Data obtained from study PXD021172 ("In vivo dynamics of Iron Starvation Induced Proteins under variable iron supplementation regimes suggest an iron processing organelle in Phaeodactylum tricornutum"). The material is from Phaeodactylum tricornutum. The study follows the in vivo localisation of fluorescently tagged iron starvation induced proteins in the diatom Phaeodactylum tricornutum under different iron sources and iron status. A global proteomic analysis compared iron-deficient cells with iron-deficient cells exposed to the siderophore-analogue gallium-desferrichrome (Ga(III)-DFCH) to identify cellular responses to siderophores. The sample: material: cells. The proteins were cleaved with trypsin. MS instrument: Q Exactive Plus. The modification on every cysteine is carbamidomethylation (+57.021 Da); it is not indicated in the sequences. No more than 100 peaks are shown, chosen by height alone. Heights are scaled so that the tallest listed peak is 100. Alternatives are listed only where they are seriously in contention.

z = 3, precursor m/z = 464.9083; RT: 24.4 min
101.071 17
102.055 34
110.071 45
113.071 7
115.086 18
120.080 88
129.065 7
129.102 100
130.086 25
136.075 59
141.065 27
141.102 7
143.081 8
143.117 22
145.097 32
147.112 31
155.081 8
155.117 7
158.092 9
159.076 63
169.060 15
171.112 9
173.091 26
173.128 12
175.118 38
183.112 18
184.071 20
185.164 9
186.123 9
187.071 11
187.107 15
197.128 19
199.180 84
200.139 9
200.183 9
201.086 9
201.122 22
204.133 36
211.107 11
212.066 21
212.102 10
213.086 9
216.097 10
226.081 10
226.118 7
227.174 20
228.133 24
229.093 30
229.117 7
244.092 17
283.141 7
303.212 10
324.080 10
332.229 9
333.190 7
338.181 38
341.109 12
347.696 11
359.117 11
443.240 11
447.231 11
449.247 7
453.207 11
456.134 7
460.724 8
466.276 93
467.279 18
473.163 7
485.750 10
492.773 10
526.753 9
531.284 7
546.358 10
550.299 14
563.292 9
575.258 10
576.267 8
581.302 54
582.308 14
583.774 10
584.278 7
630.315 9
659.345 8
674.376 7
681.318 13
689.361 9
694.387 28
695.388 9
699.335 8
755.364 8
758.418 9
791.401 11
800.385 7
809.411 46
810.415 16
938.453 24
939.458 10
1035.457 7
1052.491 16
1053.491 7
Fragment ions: {"147.112": "y(1)+", "303.212": "y(2)+", "581.302": "y(4)+", "694.387": "y(5)+", "347.696": "y(5)++", "809.411": "y(6)+", "938.453": "y(7)+", "1052.491": "y(8)+", "526.753": "y(8)++", "583.774": "y(9)++", "227.174": "b(2)+", "699.335": "b(6)+", "129.102": "y(1)-H2O+", "130.086": "y(1)-NH3+", "449.247": "y(3)-NH3+", "563.292": "y(4)-H2O+", "791.401": "y(6)-H2O+", "460.724": "y(7)-H2O++", "575.258": "y(9)-NH3++", "681.318": "b(6)-H2O+", "199.180": "a(2)+", "341.109": "internal NED-H2O", "359.117": "internal NED", "473.163": "internal NNED", "102.055": "imm E", "136.075": "imm Y", "200.183": "a(2)+ M+1", "582.308": "y(4)+ M+1", "584.278": "y(9)++ M+1", "695.388": "y(5)+ M+1", "810.415": "y(6)+ M+1", "939.458": "y(7)+ M+1", "1053.491": "y(8)+ M+1"}
Top hit: ILNNEDIDYRK
Confidence in the match: 99%
Modifications: none
Monoisotopic mass: 1391.7045 Da
Share of listed intensity explained: 39%
Observed mass: 1391.703 Da